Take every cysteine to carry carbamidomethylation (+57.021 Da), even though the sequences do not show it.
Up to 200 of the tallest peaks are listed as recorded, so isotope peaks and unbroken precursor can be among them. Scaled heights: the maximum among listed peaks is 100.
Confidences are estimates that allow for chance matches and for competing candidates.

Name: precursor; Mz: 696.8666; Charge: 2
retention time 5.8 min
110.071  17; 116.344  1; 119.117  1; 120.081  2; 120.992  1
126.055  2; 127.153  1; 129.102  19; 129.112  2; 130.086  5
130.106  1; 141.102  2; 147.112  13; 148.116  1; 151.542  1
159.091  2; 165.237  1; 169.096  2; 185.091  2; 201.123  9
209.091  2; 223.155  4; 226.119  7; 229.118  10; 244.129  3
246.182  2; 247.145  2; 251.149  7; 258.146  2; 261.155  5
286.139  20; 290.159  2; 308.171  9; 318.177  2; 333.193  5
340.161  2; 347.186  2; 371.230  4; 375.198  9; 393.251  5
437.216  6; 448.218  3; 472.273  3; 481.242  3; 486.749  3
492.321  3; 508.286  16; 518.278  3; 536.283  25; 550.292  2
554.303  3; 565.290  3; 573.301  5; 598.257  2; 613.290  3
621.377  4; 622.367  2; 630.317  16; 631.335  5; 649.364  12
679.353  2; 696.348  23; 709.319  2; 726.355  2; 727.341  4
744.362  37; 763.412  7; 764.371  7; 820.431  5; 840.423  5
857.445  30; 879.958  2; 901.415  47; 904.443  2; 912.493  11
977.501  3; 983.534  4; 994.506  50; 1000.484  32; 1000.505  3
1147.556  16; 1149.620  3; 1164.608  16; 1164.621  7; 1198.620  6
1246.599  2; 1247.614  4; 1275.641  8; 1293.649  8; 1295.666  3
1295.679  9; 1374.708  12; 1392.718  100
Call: VEGLHINGPTGGNK
Est. probability: 0.99
Next best: nothing close
Modified residues: none | Elemental formula: C59H97N19O20 | Matched intensity: 63% | Bonds covered: 12 of 13 | Neutral mass: 1391.719 Da | Order taken from the database: P9-T10
Peak assignments:
147.11: y1
261.16: y2
318.18: y3
375.20: y4
573.30: y6
630.32: y7
744.36: y8
857.45: y9
994.51: y10
554.30: y11(2+)
1164.61: y12
1293.65: y13
229.12: b2
286.14: b3
536.28: b5
649.36: b6
763.41: b7
820.43: b8
129.10: y1-H2O
130.09: y1-NH3
244.13: y2-NH3
613.29: y7-NH3
726.36: y8-H2O
727.34: y8-NH3
840.42: y9-NH3
1275.64: y13-H2O
201.12: a2
258.15: a3
508.29: a5
1392.72: prec
223.16: internal LH-CO
251.15: internal LH
308.17: internal GLH
437.22: internal EGLH
110.07: imm(H)
130.11: y1-H2O+i
148.12: y1+i

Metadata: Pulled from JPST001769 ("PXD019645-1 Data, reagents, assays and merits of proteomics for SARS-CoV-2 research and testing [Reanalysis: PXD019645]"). Peptides were generated by digestion with trypsin. These spectra were measured on Orbitrap Fusion Lumos.